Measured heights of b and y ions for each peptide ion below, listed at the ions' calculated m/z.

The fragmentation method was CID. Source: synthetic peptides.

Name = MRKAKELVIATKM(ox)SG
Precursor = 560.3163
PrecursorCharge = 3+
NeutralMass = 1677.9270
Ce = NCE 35
    163.071;5 "y2"
    208.626;5 "b3^2"
    244.144;18 "b4^2"
    270.128;15 "y5^2"
    288.149;12 "b2"
    308.192;43 "b5^2"
    310.107;35 "y3"
    362.189;12 "y7^2"
    372.713;34 "b6^2"
    416.244;24 "b3"
    429.255;211 "b7^2"
    438.202;101 "y4"
    468.265;24 "y9^2"
    478.789;1000 "b8^2"
    487.281;91 "b4"
    535.331;791 "b9^2"
    539.249;974 "y5"
    570.850;125 "b10^2"
    610.286;223 "y6"
    615.376;40 "b5"
    621.374;142 "b11^2"
    632.352;30 "y12^2"
    685.421;283 "b12^2"
    696.400;26 "y13^2"
    723.371;326 "y7"
    744.419;35 "b6"
    758.939;63 "b13^2"
    774.451;11 "y14^2"
    802.455;62 "b14^2"
    822.439;95 "y8"
    857.503;38 "b7"
    935.523;23 "y9"
    956.571;44 "b8"
    1064.566;3 "y10"
    1069.655;5 "b9"
$$$$

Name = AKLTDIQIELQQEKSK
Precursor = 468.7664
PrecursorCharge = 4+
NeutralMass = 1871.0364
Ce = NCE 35
    147.113;7 "y1"
    157.115;5 "b3^2"
    200.139;86 "b2"
    207.118;4 "y5^3"
    207.639;4 "b4^2"
    234.145;6 "y2"
    246.145;7 "y4^2"
    265.153;16 "b5^2"
    287.499;3 "y7^3"
    310.174;21 "y5^2"
    313.223;26 "b3"
    321.695;157 "b6^2"
    330.514;104 "y8^3"
    362.240;43 "y3"
    368.208;383 "y9^3"
    374.203;66 "y6^2"
    385.724;568 "b7^2"
    410.894;493 "y10^3"
    414.271;78 "b4"
    430.745;238 "y7^2"
    442.266;228 "b8^2"
    448.589;9 "y11^3"
    486.931;122 "y12^3"
    491.282;11 "y4"
    495.267;771 "y8^2"
    506.787;103 "b9^2"
    520.614;56 "y13^3"
    529.298;355 "b5"
    558.309;158 "y14^3"
    563.329;63 "b10^2"
    615.838;1000 "y10^2"
    619.341;9 "y5"
    627.359;8 "b11^2"
    642.382;307 "b6"
    672.380;24 "y11^2"
    691.388;4 "b12^2"
    729.894;19 "y12^2"
    747.400;5 "y6"
    770.441;189 "b7"
    780.417;3 "y13^2"
    819.957;1 "b14^2"
    860.484;1 "y7"
    863.473;1 "b15^2"
    883.525;15 "b8"
    901.007;2 "y15^2"
    989.526;1 "y8"
    1012.567;2 "b9"
    1102.610;1 "y9"
$$$$

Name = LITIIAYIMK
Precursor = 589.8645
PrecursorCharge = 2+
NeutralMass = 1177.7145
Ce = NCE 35
    227.175;192 "b2"
    278.153;27 "y2"
    313.173;1 "y5^2"
    328.223;86 "b3"
    391.237;48 "y3"
    426.257;6 "y7^2"
    441.307;102 "b4"
    476.780;73 "y8^2"
    533.322;28 "y9^2"
    554.301;376 "y4"
    554.391;376 "b5"
    625.338;354 "y5"
    625.428;354 "b6"
    738.422;374 "y6"
    788.492;38 "b7"
    851.506;131 "y7"
    901.576;42 "b8"
    952.554;1000 "y8"
    1032.616;48 "b9"
    1065.638;10 "y9"
$$$$

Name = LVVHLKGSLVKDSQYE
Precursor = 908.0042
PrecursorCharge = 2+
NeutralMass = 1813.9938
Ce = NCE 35
    311.124;67 "y2"
    312.228;20 "b3"
    439.182;20 "y3"
    449.287;182 "b4"
    474.305;10 "b9^2"
    491.248;18 "y8^2"
    526.214;47 "y4"
    534.764;92 "y9^2"
    562.371;452 "b5"
    563.275;99 "y10^2"
    587.887;31 "b11^2"
    627.322;24 "y11^2"
    641.241;23 "y5"
    645.401;73 "b12^2"
    683.864;35 "y12^2"
    690.466;199 "b6"
    747.488;63 "b7"
    752.394;717 "y13^2"
    752.946;717 "b14^2"
    769.336;430 "y6"
    801.928;304 "y14^2"
    834.478;1000 "b15^2"
    834.520;1000 "b8"
    851.462;68 "y15^2"
    868.405;248 "y7"
    947.604;160 "b9"
    981.489;92 "y8"
    1046.672;618 "b10"
    1068.521;111 "y9"
    1125.542;547 "y10"
    1174.767;188 "b11"
    1253.637;413 "y11"
    1289.794;248 "b12"
    1366.721;207 "y12"
    1376.826;96 "b13"
    1503.780;52 "y13"
    1504.885;61 "b14"
    1602.849;19 "y14"
    1667.948;3 "b15"
$$$$

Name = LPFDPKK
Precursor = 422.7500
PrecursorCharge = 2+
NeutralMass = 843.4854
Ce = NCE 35
    147.113;46 "y1"
    211.144;82 "b2"
    244.147;15 "y4^2"
    275.208;5 "y2"
    317.682;68 "y5^2"
    349.697;13 "b6^2"
    358.213;25 "b3"
    366.208;1000 "y6^2"
    372.261;552 "y3"
    473.239;562 "b4"
    487.287;45 "y4"
    570.292;4 "b5"
    634.356;294 "y5"
    698.387;137 "b6"
    731.409;181 "y6"
$$$$

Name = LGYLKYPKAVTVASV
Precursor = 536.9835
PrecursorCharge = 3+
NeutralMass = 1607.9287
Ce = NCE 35
    171.113;3 "b2"
    205.118;74 "y2"
    276.155;17 "y3"
    288.181;1 "b5^2"
    334.176;12 "b3"
    369.713;2 "b6^2"
    375.224;2 "y4"
    387.740;1 "y8^2"
    418.239;2 "b7^2"
    436.266;5 "y9^2"
    447.260;16 "b4"
    476.271;11 "y5"
    482.287;19 "b8^2"
    517.798;3 "y10^2"
    517.805;3 "b9^2"
    567.340;40 "b10^2"
    575.340;14 "y6"
    575.355;14 "b5"
    581.845;1 "y11^2"
    617.863;16 "b11^2"
    638.387;6 "y12^2"
    646.377;11 "y7"
    667.398;254 "b12^2"
    702.916;831 "b13^2"
    719.919;23 "y13^2"
    738.419;63 "b6"
    746.432;1000 "b14^2"
    748.430;27 "y14^2"
    774.472;1 "y8"
    835.471;3 "b7"
    871.525;2 "y9"
    963.566;2 "b8"
    1034.588;1 "y10"
    1034.603;1 "b9"
    1133.672;1 "b10"
    1234.719;1 "b11"
    1275.767;1 "y12"
$$$$

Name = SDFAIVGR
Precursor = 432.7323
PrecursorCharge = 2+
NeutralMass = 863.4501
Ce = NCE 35
    175.119;351 "y1"
    203.066;220 "b2"
    222.650;6 "y4^2"
    232.140;275 "y2"
    258.169;65 "y5^2"
    331.209;1000 "y3"
    331.703;1000 "y6^2"
    350.135;260 "b3"
    389.216;44 "y7^2"
    421.172;430 "b4"
    444.293;699 "y4"
    515.330;474 "y5"
    534.256;497 "b5"
    633.324;231 "b6"
    662.398;585 "y6"
    690.346;21 "b7"
    777.425;4 "y7"
$$$$

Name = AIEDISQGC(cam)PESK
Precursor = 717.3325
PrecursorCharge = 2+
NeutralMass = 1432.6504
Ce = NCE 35
    234.145;83 "y2"
    314.171;36 "b3"
    339.150;1 "y6^2"
    363.187;10 "y3"
    403.179;2 "y7^2"
    429.198;198 "b4"
    446.695;5 "y8^2"
    460.240;1000 "y4"
    503.237;2 "y9^2"
    542.282;326 "b5"
    560.751;8 "y10^2"
    620.271;222 "y5"
    625.272;246 "y11^2"
    629.314;153 "b6"
    677.292;623 "y6"
    681.814;20 "y12^2"
    757.373;196 "b7"
    805.351;217 "y7"
    814.394;141 "b8"
    892.383;777 "y8"
    974.425;666 "b9"
    1005.467;74 "y9"
    1071.478;13 "b10"
    1120.494;148 "y10"
    1200.520;139 "b11"
    1249.536;73 "y11"
    1287.552;70 "b12"
$$$$